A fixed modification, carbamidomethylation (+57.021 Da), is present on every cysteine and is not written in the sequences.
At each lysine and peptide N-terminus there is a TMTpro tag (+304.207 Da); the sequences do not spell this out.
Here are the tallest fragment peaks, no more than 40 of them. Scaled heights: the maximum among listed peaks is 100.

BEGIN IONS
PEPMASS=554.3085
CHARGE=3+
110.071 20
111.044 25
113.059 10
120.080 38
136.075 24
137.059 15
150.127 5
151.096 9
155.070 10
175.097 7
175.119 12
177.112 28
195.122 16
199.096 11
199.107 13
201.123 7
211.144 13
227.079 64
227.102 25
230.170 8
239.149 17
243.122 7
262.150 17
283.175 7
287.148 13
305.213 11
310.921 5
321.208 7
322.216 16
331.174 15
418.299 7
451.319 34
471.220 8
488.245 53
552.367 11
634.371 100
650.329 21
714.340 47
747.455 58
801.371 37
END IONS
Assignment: LTDLISPEPESR
Reliability: 99%
PTMs: only the fixed ones
Chemical formula: C66[13C]7H122N16[15N]2O25
Calculated monoisotopic mass: 1659.9004 Da
Error: +2.0 ppm
Share of listed intensity explained: 41%
Observed mass: 1659.904 Da
Marked peaks:
634.371  b3
747.455  b4
488.245  y4
714.340  y6
801.371  y7
262.150  y2
175.119  y1
305.213  whole tag
471.220  y4-NH3
418.299  b1

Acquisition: Protease for the digest: trypsin. What were the spectra measured on? Orbitrap Exploris 480. Fragments with a clear isotope pattern were recalculated as singly charged ions.